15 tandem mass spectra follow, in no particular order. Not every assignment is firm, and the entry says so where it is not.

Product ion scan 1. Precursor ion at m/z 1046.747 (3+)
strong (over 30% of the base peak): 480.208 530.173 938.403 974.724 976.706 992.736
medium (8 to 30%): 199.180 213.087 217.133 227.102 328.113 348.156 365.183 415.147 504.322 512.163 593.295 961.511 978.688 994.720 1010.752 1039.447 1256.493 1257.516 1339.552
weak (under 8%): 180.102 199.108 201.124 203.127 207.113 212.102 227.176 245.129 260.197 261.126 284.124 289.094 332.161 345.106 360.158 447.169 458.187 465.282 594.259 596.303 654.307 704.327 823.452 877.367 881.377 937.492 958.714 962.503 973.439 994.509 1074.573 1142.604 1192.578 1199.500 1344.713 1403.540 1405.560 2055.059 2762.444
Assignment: SEPDDSDPFSFDGPEIM(+15.99)GC(+57.02)TGC(+57.02)QIDW(+31.99)K
Match probability: 35%
Other possibilities: none found
Fragment annotation: 530.173: internal PDDSD, 480.208: y3, 974.724: y25+++, 938.403: y7, 1256.493: y10, 328.113: internal PDD, 348.156: y2-NH3, 365.183: y2, 1039.447: y8, 593.295: y4, 415.147: internal PDDS, 332.161: internal PFS, 704.327: y5-NH3, 594.259: internal PFSFD, 284.124: internal GPE, 360.158: internal DPF, 881.377: y6, 1199.500: y9, 1403.540: y11

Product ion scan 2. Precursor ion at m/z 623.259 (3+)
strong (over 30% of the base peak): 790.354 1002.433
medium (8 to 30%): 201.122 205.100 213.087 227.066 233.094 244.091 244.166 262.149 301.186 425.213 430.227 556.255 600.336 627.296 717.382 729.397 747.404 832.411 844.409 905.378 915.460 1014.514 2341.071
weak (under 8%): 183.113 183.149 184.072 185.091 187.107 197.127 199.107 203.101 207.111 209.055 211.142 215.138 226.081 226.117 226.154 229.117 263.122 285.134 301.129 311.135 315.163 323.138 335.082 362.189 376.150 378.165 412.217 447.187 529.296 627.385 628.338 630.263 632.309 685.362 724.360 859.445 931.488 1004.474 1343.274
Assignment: EEM(+15.99)SKDQPDYAMYSR via the M+2 peak
Match probability: 55%
Other possibilities: EEM(+15.99)SKDQ(+0.98)PDYAMYSR via the M+1 peak (30%)
A deamidated peptide is hard to tell from a heavier isotope of the unmodified one.
Fragment annotation (top candidate): 1002.433: y8, 790.354: y6, 905.378: y7, 627.296: y5, 556.255: y4, 262.149: y2, 425.213: y3, 376.150: internal PDY, 447.187: internal PDYA, 311.135: b5++

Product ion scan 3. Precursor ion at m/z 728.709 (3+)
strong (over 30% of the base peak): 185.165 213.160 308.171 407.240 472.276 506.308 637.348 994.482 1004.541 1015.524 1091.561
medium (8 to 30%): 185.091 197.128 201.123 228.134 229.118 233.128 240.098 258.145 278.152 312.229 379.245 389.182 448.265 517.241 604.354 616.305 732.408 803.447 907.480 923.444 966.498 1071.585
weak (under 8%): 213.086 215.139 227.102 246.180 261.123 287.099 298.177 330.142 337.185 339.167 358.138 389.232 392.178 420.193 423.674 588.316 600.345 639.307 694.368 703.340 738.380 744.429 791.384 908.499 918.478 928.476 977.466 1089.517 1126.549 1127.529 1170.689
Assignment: LGHVVMGNN(+0.98)AVSPYQQVIEK
Match probability: 65%
Other possibilities: LGHVVMGN(+0.98)NAVSPYQQVIEK (35%)
The doubt is over which residue is modified.
Fragment annotation (top candidate): 308.171: b3, 1004.541: y8, 506.308: b5, 407.240: b4, 1091.561: y9, 994.482: b10, 637.348: b6, 923.444: b9, 616.305: internal PYQQV, 389.182: internal PYQ, 258.145: y2-H2O, 907.480: y7, 517.241: internal PYQQ, 379.245: a4, 639.307: b13++, 287.099: internal GNN(+0.98), 389.232: y3, 744.429: y6, 694.368: b7, 791.384: b8-NH3, 977.466: b10-NH3, 358.138: internal GNN(+0.98)A

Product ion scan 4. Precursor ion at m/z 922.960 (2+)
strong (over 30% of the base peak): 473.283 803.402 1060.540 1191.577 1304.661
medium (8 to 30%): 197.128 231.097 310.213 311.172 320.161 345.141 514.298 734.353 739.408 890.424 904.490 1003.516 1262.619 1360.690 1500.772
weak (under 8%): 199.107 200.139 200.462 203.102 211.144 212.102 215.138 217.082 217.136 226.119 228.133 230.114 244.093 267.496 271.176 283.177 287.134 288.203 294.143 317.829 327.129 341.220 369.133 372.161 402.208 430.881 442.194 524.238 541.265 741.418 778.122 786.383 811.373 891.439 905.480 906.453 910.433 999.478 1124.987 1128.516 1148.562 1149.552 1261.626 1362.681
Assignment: TENPVIMGLSSQN(+0.98)GQLR
Match probability: 99%
Other possibilities: none found
Fragment annotation: 1191.577: y11, 1060.540: y10, 1304.661: y12, 473.283: y4, 803.402: y7, 890.424: y8, 231.097: b2, 345.141: b3, 197.128: internal PV, 1500.772: y14, 310.213: internal PVI, 311.172: internal NPV, 1003.516: y9, 288.203: y2, 212.102: internal NP, 244.093: internal EN, 203.102: a2, 442.194: b4, 541.265: b5, 524.238: b5-NH3, 271.176: y2-NH3, 327.129: b3-H2O

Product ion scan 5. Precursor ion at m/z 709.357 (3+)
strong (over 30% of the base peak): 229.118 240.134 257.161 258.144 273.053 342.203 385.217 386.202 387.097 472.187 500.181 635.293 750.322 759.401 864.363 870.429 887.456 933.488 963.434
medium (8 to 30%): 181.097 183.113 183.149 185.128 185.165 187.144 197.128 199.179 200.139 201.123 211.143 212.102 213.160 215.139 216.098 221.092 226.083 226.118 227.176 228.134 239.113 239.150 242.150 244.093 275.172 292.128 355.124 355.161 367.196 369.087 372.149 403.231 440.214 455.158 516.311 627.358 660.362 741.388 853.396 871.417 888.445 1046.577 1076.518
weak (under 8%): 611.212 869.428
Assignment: C(+57.02)EN(-17.03)IQKPLSSVQENIQQK
Match probability: 30%
Other possibilities: none found
Fragment annotation: 387.097: b3, 500.181: b4, 472.187: a4, 870.429: y7-NH3, 386.202: y3-NH3, 385.217: y3-H2O, 887.456: y7, 759.401: y6, 257.161: y2-H2O, 258.144: y2-NH3, 403.231: y3, 853.396: b7, 275.172: y2, 369.087: b3-H2O, 516.311: y4, 372.149: internal QEN, 741.388: y6-H2O, 611.212: b5-NH3

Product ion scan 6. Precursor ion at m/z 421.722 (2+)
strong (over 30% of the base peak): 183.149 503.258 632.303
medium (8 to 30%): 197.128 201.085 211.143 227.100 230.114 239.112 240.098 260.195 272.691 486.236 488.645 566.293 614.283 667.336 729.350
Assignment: LPEAQQ(+0.98)R
Match probability: 50%
Other possibilities: LPEAQ(+0.98)QR (45%)
The doubt is over which residue is modified.
Fragment annotation (top candidate): 183.149: a2, 632.303: y5, 503.258: y4, 211.143: b2, 729.350: y6, 486.236: y4-NH3, 614.283: y5-H2O, 201.085: internal EA, 227.100: internal PE

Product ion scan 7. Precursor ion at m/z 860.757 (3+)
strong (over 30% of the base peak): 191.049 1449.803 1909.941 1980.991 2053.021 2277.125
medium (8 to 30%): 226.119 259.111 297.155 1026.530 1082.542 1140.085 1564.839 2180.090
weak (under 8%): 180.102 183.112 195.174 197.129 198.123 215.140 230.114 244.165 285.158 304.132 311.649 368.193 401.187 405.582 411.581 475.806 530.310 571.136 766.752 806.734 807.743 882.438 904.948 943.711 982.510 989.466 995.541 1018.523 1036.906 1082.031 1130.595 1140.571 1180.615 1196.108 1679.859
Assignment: (+43.01)-M(+15.99)LPQAATEDDIRGQLQSHGVQAR
Match probability: 90%
Other possibilities: none found
Fragment annotation: 1449.803: y13, 2277.125: y21, 1980.991: y18, 1909.941: y17, 191.049: b1, 1026.530: y19++, 1564.839: y14, 226.119: internal PQ, 297.155: internal PQA, 2180.090: y20, 1679.859: y15, 304.132: b2, 530.310: y5, 1082.031: y20-NH3++, 904.948: y16++, 368.193: internal PQAA, 1180.615: y11, 401.187: b3, 882.438: y8, 995.541: y9, 198.123: internal PQ-CO, 285.158: internal GVQ

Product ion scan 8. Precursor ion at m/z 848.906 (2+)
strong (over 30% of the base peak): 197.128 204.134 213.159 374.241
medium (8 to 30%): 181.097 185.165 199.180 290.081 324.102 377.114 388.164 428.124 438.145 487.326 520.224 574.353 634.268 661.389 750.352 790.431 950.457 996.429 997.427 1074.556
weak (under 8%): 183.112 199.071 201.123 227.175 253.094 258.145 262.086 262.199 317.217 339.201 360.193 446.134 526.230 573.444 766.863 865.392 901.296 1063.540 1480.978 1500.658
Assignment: PVYC(+57.02)NLC(+57.02)ESSIGLGK
Match probability: 99%
Other possibilities: none found
Fragment annotation: 197.128: b2, 204.134: y2, 374.241: y4, 324.102: internal YC(+57.02), 661.389: y7, 950.457: y9, 790.431: y8, 634.268: b5, 487.326: y5, 388.164: internal C(+57.02)NL, 290.081: internal C(+57.02)E, 574.353: y6, 438.145: internal YC(+57.02)N, 377.114: internal C(+57.02)ES, 520.224: b4, 1063.540: y10, 1500.658: y13, 317.217: y3, 258.145: internal SIG, 360.193: b3, 183.112: internal SI-H2O, 262.086: internal C(+57.02)E-CO, 201.123: internal SI

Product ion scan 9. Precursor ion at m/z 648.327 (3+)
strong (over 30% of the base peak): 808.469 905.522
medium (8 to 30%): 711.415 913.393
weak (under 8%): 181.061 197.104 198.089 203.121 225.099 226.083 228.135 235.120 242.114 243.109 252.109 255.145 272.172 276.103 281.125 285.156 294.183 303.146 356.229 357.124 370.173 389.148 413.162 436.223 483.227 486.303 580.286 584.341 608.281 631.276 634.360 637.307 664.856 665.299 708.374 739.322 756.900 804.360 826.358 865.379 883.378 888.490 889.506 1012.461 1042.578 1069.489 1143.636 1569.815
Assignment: QNMGPSGQTHPPPQTLPR
Match probability: 90%
Other possibilities: none found
Fragment annotation: 905.522: y8, 808.469: y7, 711.415: y6, 225.099: b2-H2O, 226.083: b2-NH3, 1042.578: y9, 1569.815: y15, 243.109: b2, 608.281: internal PSGQTH, 370.173: internal PSGQ, 756.900: y14++, 272.172: y2, 486.303: y4, 665.299: b13++, 357.124: b3-NH3, 888.490: y8-NH3, 1143.636: y10, 255.145: y2-NH3, 708.374: y13++, 235.120: internal HP, 413.162: b4-H2O, 242.114: internal GPS, 883.378: b9-H2O, 664.856: y12++, 634.360: internal PPPQTL

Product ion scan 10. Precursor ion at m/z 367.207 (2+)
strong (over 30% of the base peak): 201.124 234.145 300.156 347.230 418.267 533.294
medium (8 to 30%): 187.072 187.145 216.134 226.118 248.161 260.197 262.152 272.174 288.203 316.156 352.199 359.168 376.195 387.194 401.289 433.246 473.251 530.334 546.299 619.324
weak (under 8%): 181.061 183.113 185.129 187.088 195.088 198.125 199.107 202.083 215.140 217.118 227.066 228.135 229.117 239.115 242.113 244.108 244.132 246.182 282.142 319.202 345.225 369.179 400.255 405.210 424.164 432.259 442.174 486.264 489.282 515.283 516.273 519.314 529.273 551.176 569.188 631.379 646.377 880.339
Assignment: SLDALSK
Match probability: 99%
Other possibilities: none found
Fragment annotation: 234.145: y2, 533.294: y5, 347.230: y3, 201.124: b2, 418.267: y4, 300.156: internal LDA, 187.072: internal DA, 216.134: y2-H2O, 515.283: y5-H2O, 646.377: y6, 183.113: b2-H2O, 229.117: internal LD, 400.255: y4-H2O, 217.118: y2-NH3, 369.179: b4-H2O, 516.273: y5-NH3, 185.129: internal AL

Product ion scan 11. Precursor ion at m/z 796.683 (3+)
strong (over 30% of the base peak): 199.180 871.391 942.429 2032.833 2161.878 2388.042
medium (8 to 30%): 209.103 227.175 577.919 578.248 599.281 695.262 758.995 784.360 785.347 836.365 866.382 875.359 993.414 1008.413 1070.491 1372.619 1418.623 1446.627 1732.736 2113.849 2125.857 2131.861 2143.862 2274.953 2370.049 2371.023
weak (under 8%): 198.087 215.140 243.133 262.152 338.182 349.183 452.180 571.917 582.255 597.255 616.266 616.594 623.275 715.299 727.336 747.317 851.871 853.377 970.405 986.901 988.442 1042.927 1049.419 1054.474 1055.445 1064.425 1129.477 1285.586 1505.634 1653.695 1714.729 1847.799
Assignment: LLEGEDAHLSSQQASGQSYSSR and a calcium ion in place of two protons (+37.947 Da), position not fixed by the fragments
Match probability: 90%
Other possibilities: none found
Fragment annotation: 2388.042: precursor, 199.180: a2, 2161.878: y20, 871.391: y8, 942.429: y9, 2032.833: y19, 2143.862: y20-H2O, 784.360: y7, 227.175: b2, 2274.953: y21, 1070.491: y10, 599.281: y5, 1418.623: a13, 758.995: y21+++, 1372.619: y13, 1446.627: b13, 695.262: b6, 209.103: internal AH, 1008.413: y19-NH3++, 338.182: internal HLS, 715.299: b13-NH3++, 243.133: internal LE, 262.152: y2, 853.377: y8-H2O, 1285.586: y12, 349.183: y3, 727.336: y6, 215.140: internal LE-CO, 582.255: y5-NH3, 452.180: b8++, 1055.445: b20-NH3++, 1129.477: y21-NH3++

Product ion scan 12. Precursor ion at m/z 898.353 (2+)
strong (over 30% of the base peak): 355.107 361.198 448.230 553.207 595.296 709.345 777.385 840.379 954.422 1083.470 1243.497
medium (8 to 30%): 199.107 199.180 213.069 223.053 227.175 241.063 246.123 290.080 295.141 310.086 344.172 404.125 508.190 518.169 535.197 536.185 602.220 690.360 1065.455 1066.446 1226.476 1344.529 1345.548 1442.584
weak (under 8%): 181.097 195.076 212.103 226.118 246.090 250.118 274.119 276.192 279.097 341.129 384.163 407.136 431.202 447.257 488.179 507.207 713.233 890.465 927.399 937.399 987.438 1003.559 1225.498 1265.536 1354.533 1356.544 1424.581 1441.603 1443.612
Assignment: C(+39.99)PNPTC(+57.02)ENMNFSWR
Match probability: 75%
Other possibilities: none found
Fragment annotation: 1243.497: y9, 954.422: y7, 355.107: b3, 1083.470: y8, 448.230: y3, 709.345: y5, 595.296: y4, 840.379: y6, 361.198: y2, 553.207: b5, 535.197: b5-H2O, 1344.529: y10, 213.069: a2, 1066.446: y8-NH3, 536.185: b5-NH3, 1226.476: y9-NH3, 602.220: internal PTC(+57.02)EN, 241.063: b2, 199.107: internal PT, 404.125: internal C(+57.02)EN, 290.080: internal C(+57.02)E, 1065.455: y8-H2O, 223.053: b2-H2O, 344.172: y2-NH3, 246.123: internal SW-CO, 212.103: internal PN, 181.097: internal PT-H2O, 937.399: y7-NH3, 274.119: internal SW, 246.090: internal NM, 1441.603: y11, 1424.581: y11-NH3, 1225.498: y9-H2O, 431.202: y3-NH3, 488.179: internal PTC(+57.02)E, 713.233: b6

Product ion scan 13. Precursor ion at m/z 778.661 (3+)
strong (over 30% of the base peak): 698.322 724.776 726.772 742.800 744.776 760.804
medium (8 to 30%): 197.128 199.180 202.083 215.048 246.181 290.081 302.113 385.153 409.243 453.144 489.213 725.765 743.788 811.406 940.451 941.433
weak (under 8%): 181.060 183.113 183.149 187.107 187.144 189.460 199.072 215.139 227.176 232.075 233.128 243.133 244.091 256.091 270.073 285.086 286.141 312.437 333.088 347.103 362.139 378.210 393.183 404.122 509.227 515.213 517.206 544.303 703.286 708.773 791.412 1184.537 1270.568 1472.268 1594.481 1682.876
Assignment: AC(+57.02)DGIWDVM(+15.99)SNEELC(+57.02)EYVK
Match probability: 99%
Other possibilities: none found
Fragment annotation: 698.322: y5, 489.213: a5, 409.243: y3, 940.451: y7, 811.406: y6, 246.181: y2, 1270.568: y10, 404.122: b4, 232.075: b2, 347.103: b3, 517.206: b5, 703.286: b6

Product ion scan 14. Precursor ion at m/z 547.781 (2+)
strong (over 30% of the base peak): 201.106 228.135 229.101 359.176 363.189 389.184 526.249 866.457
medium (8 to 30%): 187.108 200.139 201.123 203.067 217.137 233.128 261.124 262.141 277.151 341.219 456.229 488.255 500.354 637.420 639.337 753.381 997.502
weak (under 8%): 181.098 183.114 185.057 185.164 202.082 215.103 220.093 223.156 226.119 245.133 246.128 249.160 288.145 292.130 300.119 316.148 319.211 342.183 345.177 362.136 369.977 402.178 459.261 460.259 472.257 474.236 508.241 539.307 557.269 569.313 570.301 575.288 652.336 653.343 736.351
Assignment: PMINLYTDK
Match probability: 99%
Other possibilities: none found
Fragment annotation: 201.106: a2, 229.101: b2, 228.135: internal IN, 363.189: y3, 866.457: y7, 526.249: y4, 359.176: internal MIN, 262.141: y2, 753.381: y6, 341.219: internal INL, 997.502: y8, 200.139: internal IN-CO, 639.337: y5, 456.229: b4, 217.137: internal MI-CO, 736.351: y6-NH3, 472.257: internal MINL, 345.177: y3-H2O, 342.183: b3, 245.133: internal MI, 569.313: b5, 508.241: y4-H2O

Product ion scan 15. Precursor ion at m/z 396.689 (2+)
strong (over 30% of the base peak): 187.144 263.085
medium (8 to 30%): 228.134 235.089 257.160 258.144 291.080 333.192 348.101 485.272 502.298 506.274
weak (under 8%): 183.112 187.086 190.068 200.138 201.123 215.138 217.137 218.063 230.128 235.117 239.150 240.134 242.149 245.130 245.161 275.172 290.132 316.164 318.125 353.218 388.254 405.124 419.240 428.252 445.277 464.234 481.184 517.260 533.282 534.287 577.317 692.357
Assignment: C(+39.99)FGGLQK
Match probability: 60%
Other possibilities: none found
Fragment annotation: 263.085: a2, 502.298: y5, 258.144: y2-NH3, 348.101: b3, 485.272: y5-NH3, 291.080: b2, 257.160: y2-H2O, 228.134: internal GGL, 275.172: y2, 445.277: y4, 405.124: b4, 428.252: y4-NH3, 242.149: internal LQ, 388.254: y3

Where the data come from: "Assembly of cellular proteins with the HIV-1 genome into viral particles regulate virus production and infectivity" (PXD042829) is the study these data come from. The sample derives from Homo sapiens. Protease for the digest: trypsin. The instrument in this experiment was Q Exactive. These are deconvoluted peaks, so an ion of higher charge, the precursor included, can appear at its 1+ m/z.